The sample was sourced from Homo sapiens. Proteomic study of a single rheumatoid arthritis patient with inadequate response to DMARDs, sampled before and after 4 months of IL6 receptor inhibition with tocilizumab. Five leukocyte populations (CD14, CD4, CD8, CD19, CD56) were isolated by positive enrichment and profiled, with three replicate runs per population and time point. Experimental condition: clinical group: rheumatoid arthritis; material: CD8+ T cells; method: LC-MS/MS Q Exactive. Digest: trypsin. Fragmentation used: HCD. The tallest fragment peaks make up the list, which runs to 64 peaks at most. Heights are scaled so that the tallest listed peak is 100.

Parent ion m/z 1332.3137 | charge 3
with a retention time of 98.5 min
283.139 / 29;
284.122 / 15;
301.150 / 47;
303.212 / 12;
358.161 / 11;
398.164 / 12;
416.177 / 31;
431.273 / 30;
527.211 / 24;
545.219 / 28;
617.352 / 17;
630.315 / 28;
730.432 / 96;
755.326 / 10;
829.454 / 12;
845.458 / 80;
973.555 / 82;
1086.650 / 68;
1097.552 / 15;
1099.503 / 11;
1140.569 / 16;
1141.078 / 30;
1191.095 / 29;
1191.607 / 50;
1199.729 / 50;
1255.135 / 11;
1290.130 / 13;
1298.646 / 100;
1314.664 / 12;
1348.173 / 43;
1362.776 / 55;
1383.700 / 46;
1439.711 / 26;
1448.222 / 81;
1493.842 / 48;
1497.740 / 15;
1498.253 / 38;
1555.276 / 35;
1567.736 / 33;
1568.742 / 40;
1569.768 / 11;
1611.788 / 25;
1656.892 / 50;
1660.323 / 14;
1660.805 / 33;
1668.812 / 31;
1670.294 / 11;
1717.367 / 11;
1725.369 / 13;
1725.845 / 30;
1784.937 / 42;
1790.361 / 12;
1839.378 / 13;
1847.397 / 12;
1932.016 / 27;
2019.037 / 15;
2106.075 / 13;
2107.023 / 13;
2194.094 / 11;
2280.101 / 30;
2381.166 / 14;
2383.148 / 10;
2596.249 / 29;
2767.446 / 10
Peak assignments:
m/z 1298.646: y21²⁺
m/z 730.432: y5
m/z 973.555: y7
m/z 1448.222: y24²⁺
m/z 845.458: y6
m/z 1086.650: y8
m/z 1362.776: y10
m/z 1656.892: y12
m/z 1191.607: y19²⁺ 13C
m/z 1199.729: y9
m/z 1493.842: y11
m/z 301.150: b3
m/z 1383.700: y23²⁺
m/z 1348.173: y22²⁺
m/z 1784.937: y13
m/z 1498.253: y25²⁺ 13C
m/z 1668.812: y28²⁺
m/z 416.177: b4
m/z 431.273: y3
m/z 1141.078: y18²⁺ 13C
m/z 2596.249: y21
m/z 1191.095: y19²⁺
m/z 283.139: b3-H2O
m/z 545.219: b5
m/z 1932.016: y14
m/z 1439.711: y24-NH3²⁺
m/z 1611.788: y27²⁺
m/z 527.211: b5-H2O
m/z 617.352: y4
m/z 1140.569: y18²⁺
m/z 2019.037: y15
m/z 284.122: b3-NH3
m/z 1497.740: y25²⁺
m/z 2381.166: y19
m/z 1660.323: y28-NH3²⁺
m/z 1290.130: y21-NH3²⁺
m/z 2106.075: y16
m/z 1725.369: y29²⁺
m/z 1847.397: y31²⁺
m/z 398.164: b4-H2O
m/z 303.212: y2
m/z 1255.135: y20²⁺
m/z 1099.503: b10
m/z 358.161: internal DEL
m/z 755.326: b7-NH3
Top hit: NSVDELNNNVEAVSQTSSSSFQYMYLLKDLWQKR as its M+1 isotope (probable)
Mods: none
Theoretical neutral mass: 3992.9214 Da
Bond coverage: 28 of 33
Protein match: Fibrinogen beta chain (FGB, P02675)
Species: Homo sapiens
Precursor neutral mass: 3993.919 Da (M+1 peak)